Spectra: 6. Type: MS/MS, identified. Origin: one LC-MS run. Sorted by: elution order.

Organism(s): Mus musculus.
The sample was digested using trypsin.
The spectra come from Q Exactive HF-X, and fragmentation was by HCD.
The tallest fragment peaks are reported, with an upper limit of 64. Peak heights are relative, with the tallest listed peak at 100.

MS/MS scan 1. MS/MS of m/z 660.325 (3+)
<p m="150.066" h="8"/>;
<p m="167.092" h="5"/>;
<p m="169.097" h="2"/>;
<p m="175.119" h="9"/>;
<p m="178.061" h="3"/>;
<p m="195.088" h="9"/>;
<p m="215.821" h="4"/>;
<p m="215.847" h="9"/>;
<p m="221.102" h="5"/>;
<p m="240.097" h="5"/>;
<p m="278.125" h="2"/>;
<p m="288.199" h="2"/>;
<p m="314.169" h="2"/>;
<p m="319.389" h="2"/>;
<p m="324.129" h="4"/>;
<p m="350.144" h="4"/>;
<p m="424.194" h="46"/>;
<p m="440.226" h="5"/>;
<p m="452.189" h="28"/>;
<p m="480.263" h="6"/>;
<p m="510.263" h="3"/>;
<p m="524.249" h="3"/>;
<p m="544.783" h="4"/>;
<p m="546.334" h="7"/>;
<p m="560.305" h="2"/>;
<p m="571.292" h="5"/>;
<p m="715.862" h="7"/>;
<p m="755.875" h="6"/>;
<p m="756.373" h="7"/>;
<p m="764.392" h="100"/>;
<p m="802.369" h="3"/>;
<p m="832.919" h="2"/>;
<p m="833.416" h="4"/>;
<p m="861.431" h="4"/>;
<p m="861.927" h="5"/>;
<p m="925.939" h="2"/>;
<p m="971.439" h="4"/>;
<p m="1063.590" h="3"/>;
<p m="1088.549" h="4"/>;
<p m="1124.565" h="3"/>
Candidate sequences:
- GAEGHPGERPPHSVPNNAR [0.90]
Theoretical neutral mass: 1977.9518 Da
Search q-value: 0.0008
Ion assignments: 175.119 [y1+] | 571.292 [y5+] | 1088.549 [y10+] | 544.783 [y10++] | 715.862 [y13++] | 764.392 [y14++] | 832.919 [y15++] | 861.431 [y16++] | 925.939 [y17++] | 452.189 [b5+] | 755.875 [y14-NH3++] | 240.097 [b3-H2O+] | 971.439 [b10-NH3+] | 424.194 [a5+] | 167.092 [int GH-CO] | 195.088 [int GH] | 324.129 [int EGH] | 440.226 [int PGER] | 756.373 [y14-NH3++ iso1] | 833.416 [y15++ iso1] | 861.927 [y16++ iso1]

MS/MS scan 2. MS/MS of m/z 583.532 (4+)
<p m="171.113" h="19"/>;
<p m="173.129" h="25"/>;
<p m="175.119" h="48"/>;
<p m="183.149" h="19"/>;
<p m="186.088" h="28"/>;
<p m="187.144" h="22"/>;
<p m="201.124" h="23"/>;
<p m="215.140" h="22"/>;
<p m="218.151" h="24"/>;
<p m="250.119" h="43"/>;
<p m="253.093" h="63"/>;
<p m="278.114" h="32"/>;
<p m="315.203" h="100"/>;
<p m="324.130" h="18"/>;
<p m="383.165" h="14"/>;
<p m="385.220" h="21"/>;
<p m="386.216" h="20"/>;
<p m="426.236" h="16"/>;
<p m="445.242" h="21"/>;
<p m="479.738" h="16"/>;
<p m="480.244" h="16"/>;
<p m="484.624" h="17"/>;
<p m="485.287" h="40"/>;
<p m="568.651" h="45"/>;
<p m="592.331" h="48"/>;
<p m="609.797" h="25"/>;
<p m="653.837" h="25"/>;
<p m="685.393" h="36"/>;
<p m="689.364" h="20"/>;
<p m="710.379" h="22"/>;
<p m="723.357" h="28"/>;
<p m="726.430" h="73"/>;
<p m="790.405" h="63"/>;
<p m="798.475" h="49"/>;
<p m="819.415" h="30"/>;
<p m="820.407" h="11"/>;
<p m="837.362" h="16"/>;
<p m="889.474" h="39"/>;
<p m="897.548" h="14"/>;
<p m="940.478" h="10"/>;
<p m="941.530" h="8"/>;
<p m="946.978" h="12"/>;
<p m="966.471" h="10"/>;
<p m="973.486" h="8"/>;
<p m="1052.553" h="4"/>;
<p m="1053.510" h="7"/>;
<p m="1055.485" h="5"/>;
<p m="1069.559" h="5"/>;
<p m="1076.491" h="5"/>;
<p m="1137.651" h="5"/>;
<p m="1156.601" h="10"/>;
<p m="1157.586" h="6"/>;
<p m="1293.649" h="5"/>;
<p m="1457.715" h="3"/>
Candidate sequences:
- ANAEEMTKYHSDDYIKFLR [0.90]
Theoretical neutral mass: 2330.1001 Da
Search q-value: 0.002
Ion assignments: 175.119 [y1+] | 1069.559 [y8+] | 1156.601 [y9+] | 1293.649 [y10+] | 973.486 [y15++] | 186.088 [b2+] | 1052.553 [y8-NH3+]

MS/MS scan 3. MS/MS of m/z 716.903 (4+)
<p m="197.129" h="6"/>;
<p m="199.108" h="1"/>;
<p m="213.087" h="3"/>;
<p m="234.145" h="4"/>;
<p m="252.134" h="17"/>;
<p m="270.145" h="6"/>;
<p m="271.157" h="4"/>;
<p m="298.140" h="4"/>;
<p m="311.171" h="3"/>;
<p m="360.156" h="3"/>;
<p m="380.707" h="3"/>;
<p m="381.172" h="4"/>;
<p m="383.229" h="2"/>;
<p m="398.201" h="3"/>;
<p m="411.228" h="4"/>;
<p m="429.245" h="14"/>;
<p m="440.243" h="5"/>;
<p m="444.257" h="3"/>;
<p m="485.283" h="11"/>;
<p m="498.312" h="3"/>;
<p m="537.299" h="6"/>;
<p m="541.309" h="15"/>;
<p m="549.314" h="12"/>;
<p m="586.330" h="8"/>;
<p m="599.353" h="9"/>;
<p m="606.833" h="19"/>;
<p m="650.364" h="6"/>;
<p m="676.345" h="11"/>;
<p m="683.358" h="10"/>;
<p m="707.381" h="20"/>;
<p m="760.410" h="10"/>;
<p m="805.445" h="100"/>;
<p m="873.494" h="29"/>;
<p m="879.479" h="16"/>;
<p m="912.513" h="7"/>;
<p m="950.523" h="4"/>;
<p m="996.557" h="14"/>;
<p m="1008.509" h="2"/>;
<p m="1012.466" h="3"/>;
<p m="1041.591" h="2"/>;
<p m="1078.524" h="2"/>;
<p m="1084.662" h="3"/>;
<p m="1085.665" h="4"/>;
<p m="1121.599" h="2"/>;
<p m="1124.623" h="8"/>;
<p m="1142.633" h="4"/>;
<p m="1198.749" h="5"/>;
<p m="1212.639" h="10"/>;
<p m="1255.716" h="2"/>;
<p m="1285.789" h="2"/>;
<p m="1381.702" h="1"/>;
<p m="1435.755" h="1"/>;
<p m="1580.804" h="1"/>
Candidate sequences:
- LAIHNPNLPATLPVNSPTLPPVRYNR [0.90]
Theoretical neutral mass: 2863.5821 Da
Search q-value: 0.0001
Ion assignments: 650.364 [y11++] | 805.445 [y14++] | 537.299 [y14+++] | 912.513 [y16++] | 996.557 [y18++] | 549.314 [b5+] | 760.410 [b7+] | 380.707 [b7++] | 873.494 [b8+] | 1041.591 [b10+] | 1142.633 [b11+] | 1255.716 [b12+] | 1124.623 [b11-H2O+] | 197.129 [int PV] | 199.108 [int PT] | 252.134 [int PAT-H2O] | 270.145 [int PAT] | 311.171 [int PVN] | 383.229 [int LPAT] | 398.201 [int PVNS]
Probable second peptide in the scan: LEEERHTLITEMVALNPDFKPPADYKPPATR/5 at m/z 716.57, with 444.257 [y4+] | 541.309 [y5+] | 1008.509 [b8+] | 1121.599 [b9+] | 1212.639 [y11+]

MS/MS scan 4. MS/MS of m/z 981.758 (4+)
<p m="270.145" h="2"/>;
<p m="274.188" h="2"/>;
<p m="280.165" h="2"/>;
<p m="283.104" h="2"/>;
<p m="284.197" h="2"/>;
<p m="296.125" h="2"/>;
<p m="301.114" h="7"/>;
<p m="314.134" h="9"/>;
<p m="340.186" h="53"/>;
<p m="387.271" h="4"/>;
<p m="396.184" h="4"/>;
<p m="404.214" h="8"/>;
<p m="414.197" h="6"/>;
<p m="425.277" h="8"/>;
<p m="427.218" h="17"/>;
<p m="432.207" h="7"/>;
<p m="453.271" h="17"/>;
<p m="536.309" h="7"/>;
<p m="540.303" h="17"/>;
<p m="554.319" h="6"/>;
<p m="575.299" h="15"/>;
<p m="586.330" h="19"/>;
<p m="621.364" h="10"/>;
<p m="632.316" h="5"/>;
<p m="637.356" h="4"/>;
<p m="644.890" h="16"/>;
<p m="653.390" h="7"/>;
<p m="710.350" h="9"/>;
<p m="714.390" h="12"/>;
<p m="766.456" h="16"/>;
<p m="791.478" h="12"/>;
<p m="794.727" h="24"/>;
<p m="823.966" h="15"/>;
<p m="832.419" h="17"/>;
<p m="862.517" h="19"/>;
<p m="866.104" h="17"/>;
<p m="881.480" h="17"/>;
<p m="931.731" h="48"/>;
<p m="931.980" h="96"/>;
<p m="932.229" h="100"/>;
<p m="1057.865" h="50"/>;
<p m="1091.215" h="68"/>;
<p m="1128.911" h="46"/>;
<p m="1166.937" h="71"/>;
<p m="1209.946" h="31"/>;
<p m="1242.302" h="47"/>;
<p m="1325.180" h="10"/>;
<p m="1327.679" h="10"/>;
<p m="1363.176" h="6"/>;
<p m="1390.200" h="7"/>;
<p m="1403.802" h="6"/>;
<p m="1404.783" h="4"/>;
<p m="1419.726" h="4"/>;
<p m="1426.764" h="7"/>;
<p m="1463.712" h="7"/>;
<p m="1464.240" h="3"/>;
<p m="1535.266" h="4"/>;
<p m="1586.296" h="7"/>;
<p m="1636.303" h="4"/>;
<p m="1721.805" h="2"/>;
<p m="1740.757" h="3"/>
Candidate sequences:
- LSPELLTTGSFETKDVSDIEDDKDGIQKAYQILVR [0.90]
Theoretical neutral mass: 3923.0052 Da
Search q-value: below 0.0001
Ion assignments: 274.188 [y2+] | 387.271 [y3+] | 791.478 [y6+] | 862.517 [y7+] | 644.890 [y11++] | 1403.802 [y12+] | 766.456 [y13++] | 823.966 [y14++] | 881.480 [y15++] | 1325.180 [y23++] | 1535.266 [y27++] | 1636.303 [y29++] | 1091.215 [y29+++] | 1128.911 [y30+++] | 931.731 [y33++++] | 427.218 [b4+] | 540.303 [b5+] | 653.390 [b6+] | 280.165 [b3-H2O+] | 296.125 [int SPE-H2O] | 314.134 [int SPE] | 340.186 [int PEL] | 414.197 [int DGIQ] | 453.271 [int PELL] | 554.319 [int PELLT] | 931.980 [y33++++ iso1] | 932.229 [y33++++ iso2]

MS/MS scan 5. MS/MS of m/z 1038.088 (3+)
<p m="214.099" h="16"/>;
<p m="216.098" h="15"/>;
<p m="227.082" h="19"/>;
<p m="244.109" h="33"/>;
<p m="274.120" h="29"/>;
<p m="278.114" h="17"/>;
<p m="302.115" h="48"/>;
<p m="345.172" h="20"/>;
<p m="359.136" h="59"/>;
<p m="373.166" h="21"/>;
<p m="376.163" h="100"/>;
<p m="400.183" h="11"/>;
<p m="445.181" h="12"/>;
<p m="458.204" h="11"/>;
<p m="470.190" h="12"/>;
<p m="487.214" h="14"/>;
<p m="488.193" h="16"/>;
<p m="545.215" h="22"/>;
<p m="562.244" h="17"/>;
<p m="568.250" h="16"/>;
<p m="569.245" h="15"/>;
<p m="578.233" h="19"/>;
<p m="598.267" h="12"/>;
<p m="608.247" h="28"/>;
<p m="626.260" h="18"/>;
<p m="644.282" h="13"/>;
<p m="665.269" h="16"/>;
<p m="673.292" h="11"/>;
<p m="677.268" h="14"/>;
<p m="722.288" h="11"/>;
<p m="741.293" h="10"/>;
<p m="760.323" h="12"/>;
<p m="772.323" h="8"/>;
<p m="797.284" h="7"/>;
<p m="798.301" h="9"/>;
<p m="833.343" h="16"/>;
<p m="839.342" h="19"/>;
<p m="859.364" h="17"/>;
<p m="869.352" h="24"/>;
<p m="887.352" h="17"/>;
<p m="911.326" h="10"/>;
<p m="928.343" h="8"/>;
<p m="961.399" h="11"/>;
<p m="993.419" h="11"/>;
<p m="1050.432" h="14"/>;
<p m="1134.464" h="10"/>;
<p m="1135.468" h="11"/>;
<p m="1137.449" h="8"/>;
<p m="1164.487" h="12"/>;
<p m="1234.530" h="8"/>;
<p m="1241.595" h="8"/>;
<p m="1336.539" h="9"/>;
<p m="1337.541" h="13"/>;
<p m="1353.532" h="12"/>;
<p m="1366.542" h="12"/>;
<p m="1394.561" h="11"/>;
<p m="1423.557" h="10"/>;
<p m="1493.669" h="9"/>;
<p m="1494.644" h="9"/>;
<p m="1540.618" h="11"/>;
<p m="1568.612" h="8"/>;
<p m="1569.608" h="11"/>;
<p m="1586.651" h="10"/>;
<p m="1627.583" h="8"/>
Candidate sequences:
- GFGGGSYGGFYNSDGYGGNYSSQGVDWWGN [0.90]
Theoretical neutral mass: 3111.2332 Da
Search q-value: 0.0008
Ion assignments: 562.244 [y4+] | 677.268 [y5+] | 833.343 [y7+] | 961.399 [y8+] | 1135.468 [y10+] | 376.163 [b5+] | 626.260 [b7+] | 887.352 [b10+] | 1050.432 [b11+] | 1164.487 [b12+] | 1366.542 [b14+] | 1423.557 [b15+] | 359.136 [y3-NH3+] | 545.215 [y4-NH3+] | 1394.561 [y12-H2O+] | 244.109 [b3-H2O+] | 445.181 [b6-H2O+] | 608.247 [b7-H2O+] | 665.269 [b8-H2O+] | 722.288 [b9-H2O+] | 869.352 [b10-H2O+] | 1568.612 [b16-H2O+] | 1569.608 [b16-NH3+] | 598.267 [a7+] | 216.098 [int SQ] | 274.120 [int DW-CO] | 278.114 [int YN] | 302.115 [int DW] | 345.172 [int WW-CO] | 373.166 [int WW] | 400.183 [int QGVD] | 458.204 [int GVDW] | 488.193 [int DWW]

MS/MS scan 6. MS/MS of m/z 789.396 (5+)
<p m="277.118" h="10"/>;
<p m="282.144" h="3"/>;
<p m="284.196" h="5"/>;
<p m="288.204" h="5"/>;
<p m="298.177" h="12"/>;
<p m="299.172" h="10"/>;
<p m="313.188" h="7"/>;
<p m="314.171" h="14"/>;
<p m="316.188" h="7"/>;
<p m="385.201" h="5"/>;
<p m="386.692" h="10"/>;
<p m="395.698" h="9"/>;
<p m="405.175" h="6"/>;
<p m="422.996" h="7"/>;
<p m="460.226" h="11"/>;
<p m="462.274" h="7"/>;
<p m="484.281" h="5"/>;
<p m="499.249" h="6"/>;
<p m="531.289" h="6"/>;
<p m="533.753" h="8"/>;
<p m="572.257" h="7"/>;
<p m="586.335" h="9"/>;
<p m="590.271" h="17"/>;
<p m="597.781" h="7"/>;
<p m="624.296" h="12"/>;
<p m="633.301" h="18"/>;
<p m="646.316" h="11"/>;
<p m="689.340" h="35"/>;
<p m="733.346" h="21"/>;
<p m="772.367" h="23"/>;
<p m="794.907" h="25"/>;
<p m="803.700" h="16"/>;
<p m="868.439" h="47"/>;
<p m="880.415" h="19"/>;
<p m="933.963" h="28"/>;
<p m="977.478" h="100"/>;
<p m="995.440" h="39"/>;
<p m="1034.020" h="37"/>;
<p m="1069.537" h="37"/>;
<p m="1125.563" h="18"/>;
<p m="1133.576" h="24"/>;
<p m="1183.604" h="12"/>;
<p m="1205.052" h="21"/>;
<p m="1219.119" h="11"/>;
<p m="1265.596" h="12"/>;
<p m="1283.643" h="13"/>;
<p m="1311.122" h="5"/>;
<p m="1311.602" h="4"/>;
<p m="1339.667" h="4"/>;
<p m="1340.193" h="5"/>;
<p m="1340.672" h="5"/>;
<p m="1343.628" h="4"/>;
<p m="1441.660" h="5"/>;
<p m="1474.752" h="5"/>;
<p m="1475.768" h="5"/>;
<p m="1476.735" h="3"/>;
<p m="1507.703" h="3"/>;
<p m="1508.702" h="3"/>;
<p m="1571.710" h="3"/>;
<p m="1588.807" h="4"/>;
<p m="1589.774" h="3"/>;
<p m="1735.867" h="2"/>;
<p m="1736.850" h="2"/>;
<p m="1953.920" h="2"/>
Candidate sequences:
- SRGMGTVTFEQAIEAVQAISMFNGQFLFDRPMHVK [0.90]
Theoretical neutral mass: 3941.9379 Da
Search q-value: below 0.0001
Ion assignments: 1474.752 [y12+] | 1588.807 [y13+] | 794.907 [y13++] | 1735.867 [y14+] | 868.439 [y14++] | 933.963 [y15++] | 977.478 [y16++] | 1034.020 [y17++] | 1069.537 [y18++] | 1133.576 [y19++] | 590.271 [b6+] | 689.340 [b7+] | 395.698 [b8++] | 533.753 [b10++] | 597.781 [b11++] | 1265.596 [b12+] | 633.301 [b12++] | 572.257 [b6-H2O+] | 386.692 [b8-H2O++] | 460.226 [b9-H2O++] | 624.296 [b12-H2O++] | 277.118 [int FE] | 299.172 [int AVQ] | 313.188 [int QAI] | 314.171 [int AIE] | 385.201 [int RPM] | 405.175 [int FEQ] | 1475.768 [y12+ iso1]